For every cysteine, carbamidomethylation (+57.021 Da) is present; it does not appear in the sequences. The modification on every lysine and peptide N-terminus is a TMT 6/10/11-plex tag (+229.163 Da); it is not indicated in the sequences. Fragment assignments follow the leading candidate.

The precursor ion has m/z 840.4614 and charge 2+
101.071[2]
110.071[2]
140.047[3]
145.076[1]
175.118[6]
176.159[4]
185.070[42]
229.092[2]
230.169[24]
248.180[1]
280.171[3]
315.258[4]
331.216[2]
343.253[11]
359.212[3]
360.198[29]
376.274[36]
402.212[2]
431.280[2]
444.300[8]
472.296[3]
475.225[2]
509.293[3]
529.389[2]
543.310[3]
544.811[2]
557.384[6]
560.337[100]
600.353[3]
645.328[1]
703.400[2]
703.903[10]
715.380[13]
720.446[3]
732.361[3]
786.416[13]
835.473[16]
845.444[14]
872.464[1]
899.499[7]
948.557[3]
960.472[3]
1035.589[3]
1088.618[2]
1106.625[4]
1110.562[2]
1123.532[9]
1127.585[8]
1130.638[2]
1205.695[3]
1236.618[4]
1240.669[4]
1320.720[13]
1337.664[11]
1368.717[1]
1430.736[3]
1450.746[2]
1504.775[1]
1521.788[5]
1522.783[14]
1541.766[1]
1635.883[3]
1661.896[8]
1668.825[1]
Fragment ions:
  101.071 imm. Q
  175.118 y1
  230.169 whole tag
  315.258 a1
  343.253 b1
  360.198 y3
  444.300 b2
  475.225 y4
  529.389 a3
  557.384 b3
  645.328 y6
  720.446 b4
  732.361 y7
  835.473 b5
  845.444 y8
  948.557 b6
  960.472 y9
  1035.589 b7
  1088.618 b8-H2O
  1106.625 b8
  1123.532 y10
  1205.695 b9
  1236.618 y11
  1320.720 b10
  1337.664 y12
Peptide call: LTIYDLSAVDQGR
Match probability: 0.99
Mods: only the fixed ones; Monoisotopic mass: 1678.9093 Da; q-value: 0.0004; Protein match: Perl (perl, A0A0F6QLW1); Position in protein: 1759-1771; Observed mass: 1678.908 Da; Order not fixed by the main ion series: Q11-G12

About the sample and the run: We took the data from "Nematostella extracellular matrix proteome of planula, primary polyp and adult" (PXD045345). The biological material was derived from Nematostella vectensis. Recorded for this sample: material: decellularized mesoglea (extracellular matrix). For digestion, trypsin was used. Spectra were acquired on Q Exactive.